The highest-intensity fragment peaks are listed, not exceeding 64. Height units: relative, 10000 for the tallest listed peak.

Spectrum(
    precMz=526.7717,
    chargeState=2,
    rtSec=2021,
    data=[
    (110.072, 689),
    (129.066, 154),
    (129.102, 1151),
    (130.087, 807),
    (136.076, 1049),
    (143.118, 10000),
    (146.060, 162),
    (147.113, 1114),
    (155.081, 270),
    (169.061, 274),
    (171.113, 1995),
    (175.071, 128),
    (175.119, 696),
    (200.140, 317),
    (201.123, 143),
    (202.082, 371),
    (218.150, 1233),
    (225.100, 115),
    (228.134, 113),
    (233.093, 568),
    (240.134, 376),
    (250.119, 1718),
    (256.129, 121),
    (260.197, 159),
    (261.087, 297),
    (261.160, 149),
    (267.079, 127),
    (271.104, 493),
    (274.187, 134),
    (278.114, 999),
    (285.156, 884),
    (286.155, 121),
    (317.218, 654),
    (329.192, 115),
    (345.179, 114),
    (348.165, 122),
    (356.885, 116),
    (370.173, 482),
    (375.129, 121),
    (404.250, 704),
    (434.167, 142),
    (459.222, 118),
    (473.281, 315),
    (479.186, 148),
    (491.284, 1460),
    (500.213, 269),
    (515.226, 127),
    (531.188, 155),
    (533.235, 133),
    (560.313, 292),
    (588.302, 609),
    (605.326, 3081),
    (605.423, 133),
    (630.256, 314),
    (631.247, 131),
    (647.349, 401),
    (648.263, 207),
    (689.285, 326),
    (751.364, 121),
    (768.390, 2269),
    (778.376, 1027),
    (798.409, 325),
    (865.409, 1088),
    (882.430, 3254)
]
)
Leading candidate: GINYNSSVAK 0.99
Modifications: none; Formula: C45H73N13O16; Protein's organism: Homo sapiens; Measured neutral mass: 1051.529 Da
Fragment ions: 129.102 (y1-H2O) | 130.087 (y1-NH3) | 136.076 (immonium Y) | 143.118 (a2) | 147.113 (y1) | 171.113 (b2) | 175.071 (internal SS) | 200.140 (y2-H2O) | 201.123 (y2-NH3) | 202.082 (internal NS) | 218.150 (y2) | 228.134 (internal IN) | 250.119 (internal NY-CO) | 278.114 (internal NY) | 285.156 (b3) | 317.218 (y3) | 345.179 (internal SSVA) | 404.250 (y4) | 479.186 (internal NYNS) | 491.284 (y5) | 588.302 (y6-NH3) | 605.326 (y6) | 751.364 (y7-NH3) | 768.390 (y7) | 865.409 (y8-NH3) | 882.430 (y8)

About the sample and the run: Source organism: Homo sapiens. The peptides result from digestion with trypsin. Fragmentation was done with HCD.